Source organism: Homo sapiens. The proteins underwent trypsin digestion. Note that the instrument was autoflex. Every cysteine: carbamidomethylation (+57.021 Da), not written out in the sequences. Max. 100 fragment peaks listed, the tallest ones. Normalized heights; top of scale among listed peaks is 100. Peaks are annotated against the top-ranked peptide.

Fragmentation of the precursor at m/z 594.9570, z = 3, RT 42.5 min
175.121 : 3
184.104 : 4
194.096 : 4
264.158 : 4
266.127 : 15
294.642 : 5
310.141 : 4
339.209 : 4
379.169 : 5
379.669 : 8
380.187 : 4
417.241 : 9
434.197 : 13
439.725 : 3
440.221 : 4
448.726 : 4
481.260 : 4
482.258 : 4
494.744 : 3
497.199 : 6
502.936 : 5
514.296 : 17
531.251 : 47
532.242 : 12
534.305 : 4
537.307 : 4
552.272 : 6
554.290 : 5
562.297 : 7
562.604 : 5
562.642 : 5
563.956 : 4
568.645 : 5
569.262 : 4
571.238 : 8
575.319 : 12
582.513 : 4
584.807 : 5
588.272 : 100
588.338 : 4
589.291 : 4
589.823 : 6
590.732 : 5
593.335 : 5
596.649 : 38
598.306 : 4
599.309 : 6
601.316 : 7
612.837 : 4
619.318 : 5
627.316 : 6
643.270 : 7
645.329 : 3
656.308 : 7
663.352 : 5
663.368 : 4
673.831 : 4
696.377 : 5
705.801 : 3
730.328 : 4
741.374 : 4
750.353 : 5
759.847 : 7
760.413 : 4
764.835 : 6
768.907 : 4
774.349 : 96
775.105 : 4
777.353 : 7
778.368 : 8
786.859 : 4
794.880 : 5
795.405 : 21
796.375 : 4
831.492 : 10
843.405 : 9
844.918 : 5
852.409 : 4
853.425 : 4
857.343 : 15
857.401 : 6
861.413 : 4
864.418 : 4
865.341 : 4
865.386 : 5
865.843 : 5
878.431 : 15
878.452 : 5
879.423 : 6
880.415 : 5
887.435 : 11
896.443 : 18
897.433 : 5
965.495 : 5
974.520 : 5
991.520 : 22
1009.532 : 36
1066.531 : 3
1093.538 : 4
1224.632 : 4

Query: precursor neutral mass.
1781.849 Da, from (m/z − 1.00728) × 3.

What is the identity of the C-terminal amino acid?
That is arginine (R).

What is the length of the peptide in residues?
Residues: 16.

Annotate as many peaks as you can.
[(175.12, "y1"), (434.20, "y4"), (531.25, "y5"), (266.13, "y5++"), (588.27, "y6"), (294.64, "y6++"), (774.35, "y7"), (887.44, "y8"), (494.74, "y9++"), (552.27, "y15+++"), (593.34, "b5"), (795.41, "b7"), (896.44, "b8"), (448.73, "b8++"), (1009.53, "b9"), (598.31, "b10++"), (571.24, "y6-NH3"), (379.17, "y7-NH3++"), (663.35, "b6-NH3"), (778.37, "b7-NH3"), (878.43, "b8-H2O"), (879.42, "b8-NH3"), (439.73, "b8-H2O++"), (991.52, "b9-H2O"), (796.38, "b15-NH3++"), (589.29, "precursor-NH3+++")]

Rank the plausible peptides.
QLHTLSDTLWGPGDSR [99%]